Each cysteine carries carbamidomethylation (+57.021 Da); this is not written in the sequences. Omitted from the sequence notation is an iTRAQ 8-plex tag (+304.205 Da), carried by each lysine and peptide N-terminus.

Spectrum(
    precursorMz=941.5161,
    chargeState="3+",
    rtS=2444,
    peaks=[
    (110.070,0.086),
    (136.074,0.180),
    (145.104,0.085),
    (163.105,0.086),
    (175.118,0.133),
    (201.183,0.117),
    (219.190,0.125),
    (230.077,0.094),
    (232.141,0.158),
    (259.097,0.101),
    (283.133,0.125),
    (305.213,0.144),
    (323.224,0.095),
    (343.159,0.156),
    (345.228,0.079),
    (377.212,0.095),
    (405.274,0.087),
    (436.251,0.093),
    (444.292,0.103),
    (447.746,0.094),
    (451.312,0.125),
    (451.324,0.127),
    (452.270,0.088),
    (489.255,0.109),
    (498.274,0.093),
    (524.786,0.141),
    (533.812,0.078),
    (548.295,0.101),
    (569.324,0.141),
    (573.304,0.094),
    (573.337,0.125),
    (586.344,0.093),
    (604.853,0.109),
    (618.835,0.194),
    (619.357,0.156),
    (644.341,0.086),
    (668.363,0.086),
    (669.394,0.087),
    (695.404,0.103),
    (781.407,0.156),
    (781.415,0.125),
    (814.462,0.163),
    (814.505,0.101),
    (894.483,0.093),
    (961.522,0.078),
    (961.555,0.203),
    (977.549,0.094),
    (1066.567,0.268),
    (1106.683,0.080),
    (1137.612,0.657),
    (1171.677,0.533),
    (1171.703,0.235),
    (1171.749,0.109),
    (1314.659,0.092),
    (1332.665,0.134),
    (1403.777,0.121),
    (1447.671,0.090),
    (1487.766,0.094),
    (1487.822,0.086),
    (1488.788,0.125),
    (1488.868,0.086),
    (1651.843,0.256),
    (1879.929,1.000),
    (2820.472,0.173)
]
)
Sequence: MHAHLTAAVVSNDPLFLQEVIGR
How sure: 0.99
PTMs: only the fixed ones | Formula: C119[13C]7H204N35[15N]O35S | Monoisotopic mass: 2821.5216 Da | Share of listed intensity explained: 46% | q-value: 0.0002
Peak identities: 110.070 is imm H, 175.118 is y1+, 230.077 is int. ND, 232.141 is y2+, 305.213 is tag ion, 345.228 is y3+, 436.251 is b1+, 444.292 is y4+, 447.746 is b5++, 498.274 is b6++, 524.786 is b7-H2O++, 573.304 is b2+, 573.337 is y5+, 586.344 is y10++, 618.835 is b9++, 644.341 is b3+, 668.363 is b10++, 781.407 is b4+, 814.462 is y7+, 894.483 is b5+, 961.555 is y8+, 977.549 is b6-H2O+, 1066.567 is b7+, 1137.612 is b8+, 1171.677 is y10+, 1487.766 is y13+, 1651.843 is b13+

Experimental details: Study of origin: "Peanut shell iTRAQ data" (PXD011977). Biological source: Arachis hypogaea. Experimental condition: run type: fraction series; material: shell; extract: high-pH reversed-phase peptide fraction; itraq channels: mixed treatment conditions. Peptides were generated by digestion with trypsin. Which instrument? TripleTOF 5600.